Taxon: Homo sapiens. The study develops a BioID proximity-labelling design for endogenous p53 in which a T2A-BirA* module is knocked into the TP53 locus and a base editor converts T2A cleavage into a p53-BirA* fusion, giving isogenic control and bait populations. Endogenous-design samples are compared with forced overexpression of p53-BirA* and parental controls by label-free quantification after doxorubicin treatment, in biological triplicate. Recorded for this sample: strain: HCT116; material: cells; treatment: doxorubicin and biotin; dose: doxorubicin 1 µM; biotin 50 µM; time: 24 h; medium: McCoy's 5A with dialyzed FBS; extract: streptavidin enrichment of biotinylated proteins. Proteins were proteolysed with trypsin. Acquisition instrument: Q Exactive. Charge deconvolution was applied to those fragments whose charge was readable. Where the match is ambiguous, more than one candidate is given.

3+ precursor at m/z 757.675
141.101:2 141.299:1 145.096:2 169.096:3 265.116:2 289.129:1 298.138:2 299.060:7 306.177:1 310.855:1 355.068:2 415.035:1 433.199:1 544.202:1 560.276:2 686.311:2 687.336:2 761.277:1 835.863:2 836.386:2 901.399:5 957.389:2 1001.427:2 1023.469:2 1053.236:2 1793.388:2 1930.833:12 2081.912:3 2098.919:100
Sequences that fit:
  ATPAEMDLAHNSQSMHASSASK (0.90)
Bonds covered: 6 of 21
Protein's organism: Homo sapiens
Precursor neutral mass: 2270.003 Da
Order taken from the database: A1-T2, M6-A9, H10-M15, H16-K22
Peak assignments: 2098.92 = y20 | 1930.83 = y18 | 901.40 = y17(2+) | 2081.91 = y20-NH3 | 169.10 = PA internal | 686.31 = y13(2+) | 145.10 = a2 | 298.14 = PAE internal | 1001.43 = y19(2+) | 141.10 = PA-CO internal | 687.34 = y7 | 544.20 = PAEMD internal